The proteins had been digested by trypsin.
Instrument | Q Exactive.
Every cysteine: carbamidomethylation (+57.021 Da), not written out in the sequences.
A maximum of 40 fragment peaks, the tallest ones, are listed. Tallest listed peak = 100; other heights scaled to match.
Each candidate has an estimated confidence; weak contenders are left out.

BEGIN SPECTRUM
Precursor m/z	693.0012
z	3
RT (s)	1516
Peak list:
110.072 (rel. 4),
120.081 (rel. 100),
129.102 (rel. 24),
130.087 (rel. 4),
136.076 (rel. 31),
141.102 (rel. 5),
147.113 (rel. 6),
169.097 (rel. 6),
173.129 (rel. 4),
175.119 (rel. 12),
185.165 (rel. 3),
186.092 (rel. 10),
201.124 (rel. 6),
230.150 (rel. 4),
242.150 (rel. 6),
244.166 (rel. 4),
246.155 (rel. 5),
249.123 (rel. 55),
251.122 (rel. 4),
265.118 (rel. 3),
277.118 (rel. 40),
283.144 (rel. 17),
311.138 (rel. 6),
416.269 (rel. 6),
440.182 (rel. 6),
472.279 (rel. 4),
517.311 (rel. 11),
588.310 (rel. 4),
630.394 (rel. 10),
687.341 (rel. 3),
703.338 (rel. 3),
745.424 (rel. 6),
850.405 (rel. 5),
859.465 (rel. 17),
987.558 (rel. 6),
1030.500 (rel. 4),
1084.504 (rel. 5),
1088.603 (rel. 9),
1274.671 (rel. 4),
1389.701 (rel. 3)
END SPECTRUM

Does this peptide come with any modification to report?
Modifications to report: none.

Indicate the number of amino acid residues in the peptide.
Residue count: 18.

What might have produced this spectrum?
FEYFTEGDTKNDLTGLAR, probability 99%

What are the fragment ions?
120.081 = imm(F) | 249.123 = a2 | 277.118 = b2 | 136.076 = imm(Y) | 283.144 = int. YF-CO | 859.465 = y8 | 175.119 = y1 | 517.311 = y5 | 630.394 = y6 | 1088.603 = y10 | 440.182 = b3 | 242.150 = int. GLA | 311.138 = int. YF | 745.424 = y7 | 987.558 = y9 | 246.155 = y2 | 230.150 = int. TK | 1389.701 = y13

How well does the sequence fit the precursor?
We calculate m/z 693.0006, so the error is +0.9 ppm.

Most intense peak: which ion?
Identity of m/z 120.081: imm(F) - the immonium ion of phenylalanine.

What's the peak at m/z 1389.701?
mz=1389.701; ion=y13; description=the last 13 residues (EGDTKNDLTGLAR), charge 1+